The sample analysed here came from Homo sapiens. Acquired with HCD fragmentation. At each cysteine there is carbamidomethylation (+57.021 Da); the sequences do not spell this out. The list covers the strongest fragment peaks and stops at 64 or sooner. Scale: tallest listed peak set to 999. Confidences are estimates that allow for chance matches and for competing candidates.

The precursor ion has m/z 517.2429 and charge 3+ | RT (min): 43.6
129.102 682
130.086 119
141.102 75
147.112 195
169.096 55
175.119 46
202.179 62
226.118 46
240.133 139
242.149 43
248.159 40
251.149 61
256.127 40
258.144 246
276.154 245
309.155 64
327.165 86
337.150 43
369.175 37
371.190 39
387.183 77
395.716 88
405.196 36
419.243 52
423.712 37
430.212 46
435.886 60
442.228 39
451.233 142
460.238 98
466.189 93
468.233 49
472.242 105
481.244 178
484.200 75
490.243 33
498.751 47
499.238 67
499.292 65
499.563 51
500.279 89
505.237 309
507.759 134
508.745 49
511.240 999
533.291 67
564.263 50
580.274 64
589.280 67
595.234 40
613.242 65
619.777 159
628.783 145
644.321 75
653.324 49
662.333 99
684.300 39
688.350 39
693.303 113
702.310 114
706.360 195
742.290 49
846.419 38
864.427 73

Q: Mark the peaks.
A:
| m/z | ion |
|---|---|
| 511.24 | precursor-H2O(3+) |
| 129.10 | y1-H2O |
| 258.14 | y2-H2O |
| 276.15 | y2 |
| 147.11 | y1 |
| 628.78 | b10-H2O(2+) |
| 451.23 | y7-H2O(2+) |
| 130.09 | y1-NH3 |
| 702.31 | b11(2+) |
| 693.30 | b11-H2O(2+) |
| 662.33 | y5 |
| 460.24 | y7(2+) |
| 395.72 | y6(2+) |
| 387.18 | y3-H2O |
| 484.20 | b4-H2O |
| 644.32 | y5-H2O |
| 589.28 | y9(2+) |
| 533.29 | y4 |
| 613.24 | b5-H2O |
| 580.27 | y9-H2O(2+) |
| 435.89 | y10(3+) |
| 564.26 | b9-H2O(2+) |
| 653.32 | y10(2+) |
| 742.29 | b6-H2O |
| 405.20 | y3 |

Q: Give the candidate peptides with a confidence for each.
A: EDKEEEKEKEEK, 99%